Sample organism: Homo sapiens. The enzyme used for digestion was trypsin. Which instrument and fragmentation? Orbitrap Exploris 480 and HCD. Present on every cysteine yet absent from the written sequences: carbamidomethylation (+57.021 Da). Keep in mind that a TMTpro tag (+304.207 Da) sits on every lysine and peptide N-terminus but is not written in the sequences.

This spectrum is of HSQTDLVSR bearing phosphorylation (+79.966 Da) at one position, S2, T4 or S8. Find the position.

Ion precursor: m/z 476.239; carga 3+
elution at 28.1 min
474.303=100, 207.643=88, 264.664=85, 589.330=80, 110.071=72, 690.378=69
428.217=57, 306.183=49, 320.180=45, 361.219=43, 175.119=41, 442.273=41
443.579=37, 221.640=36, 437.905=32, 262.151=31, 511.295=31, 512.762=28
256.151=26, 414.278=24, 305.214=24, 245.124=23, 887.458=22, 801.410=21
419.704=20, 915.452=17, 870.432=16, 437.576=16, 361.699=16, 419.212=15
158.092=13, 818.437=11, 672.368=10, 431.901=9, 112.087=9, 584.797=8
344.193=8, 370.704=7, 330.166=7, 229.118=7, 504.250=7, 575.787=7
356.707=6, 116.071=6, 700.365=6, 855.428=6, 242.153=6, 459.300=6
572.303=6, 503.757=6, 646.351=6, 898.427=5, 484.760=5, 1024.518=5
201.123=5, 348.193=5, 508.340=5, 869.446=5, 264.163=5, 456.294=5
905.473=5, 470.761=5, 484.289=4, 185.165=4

site: S2 | peptide: HS(ph)QTDLVSR. Fits S2, not T4: y6+ at 690.378 and y7+ at 818.437. Putting the modification on S2 matches y4+ at 474.303, y5+ at 589.330 and y6+ at 690.378; putting it on S8 does not.

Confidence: 99%
Peak identities:
ion	m/z
imm. H	110.071
imm. R-NH3	112.087
y1-NH3+	158.092
y1+	175.119
internal DL-CO	201.123
b1++	221.640
internal DL	229.118
y2-NH3+	245.124
b2-H3PO4++	256.151
y2+	262.151
whole tag	305.214
b3-H3PO4++	320.180
internal TDL	330.166
y3-NH3+	344.193
y3+	361.219
b4-H3PO4++	370.704
a1+	414.278
b5-H3PO4++	428.217
b1+	442.273
prec-H3PO4+++	443.579
y4-H2O+	456.294
y4+	474.303
b6-H3PO4++	484.760
b2-H3PO4+	511.295
y5-NH3+	572.303
y5+	589.330
y6-H2O+	672.368
y6+	690.378
y7-NH3+	801.410
y7+	818.437
b5-H3PO4+	855.428
y8-H3PO4+	887.458